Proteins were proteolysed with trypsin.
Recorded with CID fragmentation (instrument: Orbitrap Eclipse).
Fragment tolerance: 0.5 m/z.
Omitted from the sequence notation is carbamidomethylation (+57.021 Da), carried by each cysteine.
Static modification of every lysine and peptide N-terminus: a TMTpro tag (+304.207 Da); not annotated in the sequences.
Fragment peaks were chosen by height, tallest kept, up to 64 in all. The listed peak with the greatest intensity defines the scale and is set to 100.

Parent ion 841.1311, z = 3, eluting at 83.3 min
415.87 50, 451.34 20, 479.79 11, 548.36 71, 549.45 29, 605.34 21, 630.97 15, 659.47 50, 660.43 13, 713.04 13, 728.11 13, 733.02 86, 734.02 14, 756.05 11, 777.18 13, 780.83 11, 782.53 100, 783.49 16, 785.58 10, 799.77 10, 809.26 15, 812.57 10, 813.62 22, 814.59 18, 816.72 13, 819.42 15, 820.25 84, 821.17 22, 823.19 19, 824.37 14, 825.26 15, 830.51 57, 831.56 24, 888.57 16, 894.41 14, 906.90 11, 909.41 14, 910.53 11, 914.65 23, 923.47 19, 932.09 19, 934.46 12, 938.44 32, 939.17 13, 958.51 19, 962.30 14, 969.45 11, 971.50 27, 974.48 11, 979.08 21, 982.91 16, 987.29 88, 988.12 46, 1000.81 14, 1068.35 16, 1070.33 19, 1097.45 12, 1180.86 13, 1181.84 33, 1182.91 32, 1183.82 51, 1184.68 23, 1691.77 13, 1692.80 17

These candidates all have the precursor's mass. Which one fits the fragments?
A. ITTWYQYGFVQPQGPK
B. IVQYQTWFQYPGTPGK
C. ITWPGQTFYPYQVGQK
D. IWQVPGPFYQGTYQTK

A, which is ITTWYQYGFVQPQGPK. Counting the matched b and y ions gives 14 for A, 3 for B, 4 for C and 2 for D.

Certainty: very strong, 99%
Labelled peaks: 415.87 (y5++), 451.34 (y1), 479.79 (y6++), 548.36 (y2), 549.45 (y2 13C), 605.34 (y3), 659.47 (b8++), 713.04 (y10++), 733.02 (b9++), 777.18 (y11++), 782.53 (b10++), 812.57 (y5-H2O), 830.51 (y5), 831.56 (y5 13C), 958.51 (y6), 969.45 (b5), 987.29 (b14++), 1097.45 (b6), 1691.77 (b11)